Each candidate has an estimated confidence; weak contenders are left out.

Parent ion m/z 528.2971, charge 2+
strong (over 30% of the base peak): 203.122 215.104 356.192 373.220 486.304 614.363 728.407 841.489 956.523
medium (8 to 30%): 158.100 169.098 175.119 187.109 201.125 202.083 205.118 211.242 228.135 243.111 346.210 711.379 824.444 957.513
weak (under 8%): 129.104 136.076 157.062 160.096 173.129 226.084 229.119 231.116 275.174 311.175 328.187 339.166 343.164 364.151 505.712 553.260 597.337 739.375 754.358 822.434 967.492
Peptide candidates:
* VDINQIPTR (confident)
Elemental formula: C45H78N14O15; Mass error: +2.4 ppm; Bond coverage: 7 of 8; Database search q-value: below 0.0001
Peak annotations:
- y1, 175.12
- a2, 187.11
- int DI-CO, 201.13
- b2, 215.10
- int IN, 228.14
- int DI, 229.12
- int NQ, 243.11
- b3, 328.19
- int DIN, 343.16
- y3-NH3, 356.19
- y3, 373.22
- y4, 486.30
- b5-NH3, 553.26
- y5-NH3, 597.34
- y5, 614.36
- y6-NH3, 711.38
- y6, 728.41
- y7, 841.49
- y8, 956.52

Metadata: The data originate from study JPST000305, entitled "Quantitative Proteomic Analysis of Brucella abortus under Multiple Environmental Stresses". The sample analysed here came from Brucella abortus. Sample details: strain: 104-M; material: cells. Digested with trypsin. The mass spectrometer used for acquisition was Q Exactive.